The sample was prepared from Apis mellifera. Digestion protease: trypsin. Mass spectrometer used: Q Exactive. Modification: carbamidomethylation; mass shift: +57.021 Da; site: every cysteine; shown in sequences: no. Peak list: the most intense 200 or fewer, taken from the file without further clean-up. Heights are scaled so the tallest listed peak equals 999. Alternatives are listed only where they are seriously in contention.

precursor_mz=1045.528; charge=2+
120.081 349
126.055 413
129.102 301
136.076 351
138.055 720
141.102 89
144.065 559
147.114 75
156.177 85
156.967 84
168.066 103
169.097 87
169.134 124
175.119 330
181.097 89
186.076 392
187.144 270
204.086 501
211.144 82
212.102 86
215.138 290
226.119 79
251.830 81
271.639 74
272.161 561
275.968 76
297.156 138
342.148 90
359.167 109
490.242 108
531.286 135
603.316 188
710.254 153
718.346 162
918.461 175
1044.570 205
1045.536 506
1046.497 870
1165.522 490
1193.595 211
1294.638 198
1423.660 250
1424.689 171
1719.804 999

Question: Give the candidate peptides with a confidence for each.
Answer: TLGVPAQETFQTVDLWER
Chance of being right: 0.99

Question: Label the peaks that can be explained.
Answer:
175.119 y1
490.242 y3
603.316 y4
718.346 y5
918.461 y7
1193.595 y9
1294.638 y10
1423.660 y11
1719.804 y14
215.138 b2
272.161 b3
187.144 a2
141.102 int. PA-CO
169.097 int. PA
297.156 int. PAQ
120.081 imm F

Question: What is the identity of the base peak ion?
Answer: The m/z 1719.804 peak is y14, meaning the last 14 residues (PAQETFQTVDLWER), charge 1+.

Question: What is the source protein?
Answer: Transgelin (408572, A0A7M7R2L6), residues 99 to 116.